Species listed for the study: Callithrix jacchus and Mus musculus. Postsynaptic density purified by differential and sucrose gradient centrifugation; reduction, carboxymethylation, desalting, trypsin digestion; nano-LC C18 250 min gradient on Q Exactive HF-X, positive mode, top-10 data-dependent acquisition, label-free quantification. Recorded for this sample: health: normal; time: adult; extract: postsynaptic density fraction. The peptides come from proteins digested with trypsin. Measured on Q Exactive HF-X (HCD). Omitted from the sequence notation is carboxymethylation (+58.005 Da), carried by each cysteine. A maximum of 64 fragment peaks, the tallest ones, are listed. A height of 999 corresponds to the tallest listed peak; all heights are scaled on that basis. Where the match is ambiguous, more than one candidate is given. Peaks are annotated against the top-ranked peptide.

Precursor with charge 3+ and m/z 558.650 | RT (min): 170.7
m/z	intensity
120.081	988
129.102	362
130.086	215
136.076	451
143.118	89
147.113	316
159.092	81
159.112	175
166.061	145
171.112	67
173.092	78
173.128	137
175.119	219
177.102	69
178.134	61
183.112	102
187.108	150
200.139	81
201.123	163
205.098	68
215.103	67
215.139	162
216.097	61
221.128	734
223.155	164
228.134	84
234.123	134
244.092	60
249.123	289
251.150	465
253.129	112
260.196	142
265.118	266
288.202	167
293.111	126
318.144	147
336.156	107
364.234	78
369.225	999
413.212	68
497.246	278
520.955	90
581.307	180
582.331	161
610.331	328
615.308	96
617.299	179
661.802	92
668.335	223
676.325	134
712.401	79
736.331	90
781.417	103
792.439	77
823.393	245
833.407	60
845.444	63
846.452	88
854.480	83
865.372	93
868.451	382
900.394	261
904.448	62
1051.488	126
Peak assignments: 147.113: y1, 260.196: y2, 854.480: y7, 712.401: y12++, 520.955: y13+++, 251.150: b2, 364.234: b3, 129.102: y1-H2O, 130.086: y1-NH3, 223.155: a2
Interpretation: LHISQLQHENTILK, probability 90%
Elemental formula: C74H124N22O22 | Calculated mass: 1672.9261 Da | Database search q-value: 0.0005 | Source protein: Dynactin subunit 1 (DCTN1, F7H677) | Residues: 1102-1115 | Protein's organism: Callithrix jacchus | Precursor neutral mass: 1672.928 Da | Order not shown by the fragments: S4-Q7, H8-I12